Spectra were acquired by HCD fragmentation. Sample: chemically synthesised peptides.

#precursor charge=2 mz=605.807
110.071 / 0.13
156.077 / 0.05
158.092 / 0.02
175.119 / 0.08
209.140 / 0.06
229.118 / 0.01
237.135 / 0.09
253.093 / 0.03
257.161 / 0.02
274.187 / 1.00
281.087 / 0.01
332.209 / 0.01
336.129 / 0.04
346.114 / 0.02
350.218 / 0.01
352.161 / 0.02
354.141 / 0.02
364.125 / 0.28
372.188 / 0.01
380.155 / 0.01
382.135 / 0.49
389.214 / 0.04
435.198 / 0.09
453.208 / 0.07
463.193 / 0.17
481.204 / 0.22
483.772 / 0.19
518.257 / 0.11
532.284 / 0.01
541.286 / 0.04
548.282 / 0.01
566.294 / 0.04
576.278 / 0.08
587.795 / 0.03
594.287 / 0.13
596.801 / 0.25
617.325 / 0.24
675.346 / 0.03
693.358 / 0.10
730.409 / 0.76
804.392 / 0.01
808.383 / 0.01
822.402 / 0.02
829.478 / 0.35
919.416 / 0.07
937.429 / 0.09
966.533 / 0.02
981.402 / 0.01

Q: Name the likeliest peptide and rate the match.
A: EDHVLVEDVR
Conf.: 99%

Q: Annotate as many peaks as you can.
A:
- immonium H, 110.071
- y1-NH3, 158.092
- y1, 175.119
- int(HV-CO), 209.140
- int(VE), 229.118
- int(HV), 237.135
- int(DH), 253.093
- y2-NH3, 257.161
- y2, 274.187
- int(HVL), 350.218
- int(DHV), 352.161
- a3, 354.141
- b3-H2O, 364.125
- y3-NH3, 372.188
- b3, 382.135
- y3, 389.214
- a4, 453.208
- b4-H2O, 463.193
- b4, 481.204
- y8++, 483.772
- y4, 518.257
- y9-H2O++, 532.284
- y9++, 541.286
- a5, 566.294
- b5-H2O, 576.278
- b5, 594.287
- parent-H2O++, 596.801
- y5, 617.325
- b6-H2O, 675.346
- b6, 693.358
- y6, 730.409
- b7-H2O, 804.392
- b7, 822.402
- y7, 829.478
- b8-H2O, 919.416
- b8, 937.429
- y8, 966.533